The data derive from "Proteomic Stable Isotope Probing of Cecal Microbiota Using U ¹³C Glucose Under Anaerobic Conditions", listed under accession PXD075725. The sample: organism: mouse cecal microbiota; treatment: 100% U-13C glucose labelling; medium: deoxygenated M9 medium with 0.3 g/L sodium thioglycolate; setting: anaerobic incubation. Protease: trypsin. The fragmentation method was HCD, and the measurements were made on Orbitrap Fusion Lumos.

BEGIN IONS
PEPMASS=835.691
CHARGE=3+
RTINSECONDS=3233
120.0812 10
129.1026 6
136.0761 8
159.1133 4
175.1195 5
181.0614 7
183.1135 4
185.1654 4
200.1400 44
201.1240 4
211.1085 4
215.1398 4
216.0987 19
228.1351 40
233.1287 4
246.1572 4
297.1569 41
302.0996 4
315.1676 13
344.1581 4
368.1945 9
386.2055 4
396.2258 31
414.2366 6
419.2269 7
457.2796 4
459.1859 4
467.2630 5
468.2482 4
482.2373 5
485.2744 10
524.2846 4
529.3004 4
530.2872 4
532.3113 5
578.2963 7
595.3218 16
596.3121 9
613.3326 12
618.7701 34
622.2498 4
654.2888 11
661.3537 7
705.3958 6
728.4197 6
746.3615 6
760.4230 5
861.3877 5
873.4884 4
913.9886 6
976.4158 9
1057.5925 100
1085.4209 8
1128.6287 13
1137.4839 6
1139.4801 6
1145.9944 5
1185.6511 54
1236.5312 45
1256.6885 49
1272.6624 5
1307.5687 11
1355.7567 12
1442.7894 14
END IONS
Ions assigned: immonium F (120.0812), immonium Y (136.0761), y1 (175.1195), b2 (216.0987), y2 (246.1572), b3 (344.1581), b4 (459.1859), y4 (530.2872), y10++ (618.7701), b5 (622.2498), y11++ (654.2888), y6 (746.3615), y7 (861.3877), y8 (976.4158), b9 (1085.4209), y9 (1139.4801), y10 (1236.5312), y11 (1307.5687)
Shortlist:
- SQQDYNFSDIAPYDDSEFHAR (confidence 0.99)
Chemical formula: C109H149N29O40
Calculated monoisotopic mass: 2504.0517 Da
Explained intensity: 24%
Bonds covered: 14 of 20
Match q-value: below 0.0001
Looks chimeric with: NLSVAGAPSLVELNASK, charge 2, m/z 835.46; its peaks: b2 (228.1351), b3 (315.1676), b4 (414.2366), y4 (419.2269), b5 (485.2744), y5 (532.3113), b7 (613.3326), y6 (661.3537), y7 (760.4230), y10 (1057.5925), y11 (1128.6287), y12 (1185.6511), y13 (1256.6885), y14 (1355.7567), y15 (1442.7894)